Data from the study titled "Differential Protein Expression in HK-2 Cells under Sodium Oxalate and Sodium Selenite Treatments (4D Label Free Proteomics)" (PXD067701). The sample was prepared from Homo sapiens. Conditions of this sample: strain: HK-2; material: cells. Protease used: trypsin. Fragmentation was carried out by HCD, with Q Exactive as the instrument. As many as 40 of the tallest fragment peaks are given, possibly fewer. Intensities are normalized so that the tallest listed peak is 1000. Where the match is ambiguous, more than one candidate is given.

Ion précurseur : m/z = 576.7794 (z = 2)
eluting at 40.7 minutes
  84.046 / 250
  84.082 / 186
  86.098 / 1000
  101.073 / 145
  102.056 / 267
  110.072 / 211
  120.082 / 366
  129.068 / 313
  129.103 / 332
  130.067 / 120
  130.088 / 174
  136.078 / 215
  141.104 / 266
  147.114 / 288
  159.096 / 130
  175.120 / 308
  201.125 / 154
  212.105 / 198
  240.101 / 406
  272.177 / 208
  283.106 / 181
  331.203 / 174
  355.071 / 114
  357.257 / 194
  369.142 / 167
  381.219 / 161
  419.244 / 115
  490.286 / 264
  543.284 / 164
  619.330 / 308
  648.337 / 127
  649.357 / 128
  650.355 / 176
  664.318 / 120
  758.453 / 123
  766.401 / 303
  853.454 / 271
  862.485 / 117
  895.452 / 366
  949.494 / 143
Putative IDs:
- EQEFEALMR (prob. 0.99)
Formula: C49H77N13O17S
Measured neutral mass: 1151.544 Da
Order taken from the database: E1-Q2, L7-M8
Ions assigned: 175.120 (y1+ +R) | 419.244 (y3+ +LM) | 490.286 (y4+ +A) | 619.330 (y5+ +E) | 766.401 (y6+ +F) | 895.452 (y7+ +E) | 240.101 (b2-H2O+) | 369.142 (b3-H2O+) | 102.056 (a1+) | 84.046 (imm E-H2O) | 86.098 (imm L/I) | 101.073 (imm Q) | 120.082 (imm F)